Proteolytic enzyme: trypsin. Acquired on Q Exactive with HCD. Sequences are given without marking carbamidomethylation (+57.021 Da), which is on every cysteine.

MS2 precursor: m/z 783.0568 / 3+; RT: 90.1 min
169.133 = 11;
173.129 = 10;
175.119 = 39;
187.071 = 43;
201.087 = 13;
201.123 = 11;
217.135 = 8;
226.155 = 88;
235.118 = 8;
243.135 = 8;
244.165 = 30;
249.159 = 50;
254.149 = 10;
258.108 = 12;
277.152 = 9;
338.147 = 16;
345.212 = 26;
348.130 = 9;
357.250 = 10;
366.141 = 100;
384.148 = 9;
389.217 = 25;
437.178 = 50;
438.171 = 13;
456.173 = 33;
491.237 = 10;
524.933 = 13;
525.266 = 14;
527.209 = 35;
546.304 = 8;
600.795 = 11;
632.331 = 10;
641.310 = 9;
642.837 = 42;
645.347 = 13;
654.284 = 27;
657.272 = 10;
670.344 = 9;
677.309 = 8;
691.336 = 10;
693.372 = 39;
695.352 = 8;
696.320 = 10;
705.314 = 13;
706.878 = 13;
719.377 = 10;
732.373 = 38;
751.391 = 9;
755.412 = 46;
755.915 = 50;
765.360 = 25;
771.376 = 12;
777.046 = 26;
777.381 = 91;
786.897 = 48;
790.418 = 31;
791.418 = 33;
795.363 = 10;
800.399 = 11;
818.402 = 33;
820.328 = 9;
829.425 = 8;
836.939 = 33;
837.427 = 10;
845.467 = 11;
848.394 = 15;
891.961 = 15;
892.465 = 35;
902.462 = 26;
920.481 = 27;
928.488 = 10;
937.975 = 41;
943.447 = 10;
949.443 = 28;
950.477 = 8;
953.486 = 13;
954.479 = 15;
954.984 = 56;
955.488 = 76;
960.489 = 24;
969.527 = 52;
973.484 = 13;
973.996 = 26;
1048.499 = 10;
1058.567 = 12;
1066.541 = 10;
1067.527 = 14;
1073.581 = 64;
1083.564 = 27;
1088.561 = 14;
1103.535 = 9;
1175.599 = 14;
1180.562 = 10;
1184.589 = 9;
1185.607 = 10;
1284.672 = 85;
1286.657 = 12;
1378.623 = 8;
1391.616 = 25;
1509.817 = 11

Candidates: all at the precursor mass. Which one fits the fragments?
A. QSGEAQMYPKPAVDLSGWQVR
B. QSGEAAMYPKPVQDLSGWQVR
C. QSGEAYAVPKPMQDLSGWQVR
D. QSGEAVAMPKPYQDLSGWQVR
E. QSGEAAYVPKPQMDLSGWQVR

B; QSGEAAMYPKPVQDLSGWQVR.

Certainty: 99%
Fragment annotation:
ion	m/z
y1	175.119
internal GEA	258.108
b4-18	384.148
internal YPK	389.217
b5-17	456.173
b6-17	527.209
y11^2+	642.837
y5	645.347
b7-18	657.272
y12^2+	706.878
y6	732.373
y13^2+	755.412
y13^2+ 13C	755.915
precursor-18^3+	777.046
precursor-17^3+	777.381
b8-18	820.328
y14^2+	836.939
y7	845.467
y15^2+	902.462
y16^2+	937.975
y8-17	943.447
y8	960.489
y17^2+	973.484
y19^2+	1066.541
y9	1088.561
y11	1284.672
y13	1509.817